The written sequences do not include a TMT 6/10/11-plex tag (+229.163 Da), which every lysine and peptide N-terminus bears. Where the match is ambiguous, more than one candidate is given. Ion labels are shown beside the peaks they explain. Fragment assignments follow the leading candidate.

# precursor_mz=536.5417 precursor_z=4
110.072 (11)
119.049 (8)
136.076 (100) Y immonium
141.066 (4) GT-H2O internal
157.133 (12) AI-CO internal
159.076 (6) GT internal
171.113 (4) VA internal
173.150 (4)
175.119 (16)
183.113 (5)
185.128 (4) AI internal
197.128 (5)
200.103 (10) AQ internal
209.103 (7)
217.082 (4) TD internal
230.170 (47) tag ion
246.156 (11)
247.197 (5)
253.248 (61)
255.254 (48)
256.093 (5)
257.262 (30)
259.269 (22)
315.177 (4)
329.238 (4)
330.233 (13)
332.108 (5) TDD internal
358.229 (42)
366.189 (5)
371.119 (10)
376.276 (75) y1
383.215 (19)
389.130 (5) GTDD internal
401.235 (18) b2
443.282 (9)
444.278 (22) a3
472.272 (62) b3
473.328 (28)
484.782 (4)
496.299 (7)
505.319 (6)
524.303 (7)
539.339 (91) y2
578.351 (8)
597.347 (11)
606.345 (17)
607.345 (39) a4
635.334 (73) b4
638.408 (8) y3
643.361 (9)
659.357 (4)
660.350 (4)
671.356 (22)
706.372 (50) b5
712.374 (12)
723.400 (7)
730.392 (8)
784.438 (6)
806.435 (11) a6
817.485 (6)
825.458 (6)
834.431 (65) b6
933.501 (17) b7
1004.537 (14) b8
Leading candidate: GNAYAQVAIGTDDVYK - high, 99%
Calculated monoisotopic mass: 2142.1363 Da
Mass error: +0.7 ppm
Matched intensity: 59%
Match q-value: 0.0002
Neutral mass: 2142.138 Da
Residues the ladder does not order: G1-N2, I9-D13

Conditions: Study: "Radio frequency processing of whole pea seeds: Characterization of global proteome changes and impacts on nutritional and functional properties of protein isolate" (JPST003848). Origin (species): Lathyrus oleraceus subsp. oleraceus. Recorded for this sample: material: seed protein isolate. Enzyme used for proteolysis: trypsin. Acquisition instrument: Q Exactive.